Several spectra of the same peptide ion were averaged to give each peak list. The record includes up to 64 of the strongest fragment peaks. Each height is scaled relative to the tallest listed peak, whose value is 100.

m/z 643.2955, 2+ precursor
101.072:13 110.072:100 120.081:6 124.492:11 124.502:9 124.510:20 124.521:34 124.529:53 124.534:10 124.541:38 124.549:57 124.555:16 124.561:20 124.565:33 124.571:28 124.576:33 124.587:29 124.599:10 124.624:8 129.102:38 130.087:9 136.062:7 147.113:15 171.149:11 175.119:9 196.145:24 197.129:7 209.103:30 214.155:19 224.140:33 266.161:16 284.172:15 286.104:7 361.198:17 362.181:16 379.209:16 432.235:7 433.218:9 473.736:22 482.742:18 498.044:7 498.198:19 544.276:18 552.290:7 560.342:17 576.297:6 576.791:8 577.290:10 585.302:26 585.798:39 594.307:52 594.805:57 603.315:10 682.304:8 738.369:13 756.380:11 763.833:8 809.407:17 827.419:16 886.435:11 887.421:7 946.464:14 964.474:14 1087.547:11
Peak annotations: 147.11 y1+ | 284.17 y2+ | 756.38 y6+ | 827.42 y7+ | 129.10 y1-H2O+ | 130.09 y1-NH3+ | 266.16 y2-H2O+ | 552.29 y5-H2O+ | 738.37 y6-H2O+ | 809.41 y7-H2O+ | 224.14 b2-H2O+ | 101.07 a1+ | 214.16 a2+ | 594.31 prec-H3PO4++ | 110.07 H immonium | 594.81 prec-H3PO4++ 13C
Peptide call: QLH(ph)AWNATHK
Certainty: 90%
PTMs: phosphorylation on H3
Formula: C54H81N18O17P
Calculated monoisotopic mass: 1284.5765 Da
Explained intensity: 34%
Source protein: Methylglyoxal reductase DkgA (dkgA, Q46857)
Protein positions: 171-180
Taxon: Escherichia coli

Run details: Species: Escherichia coli. The fragmentation method was HCD.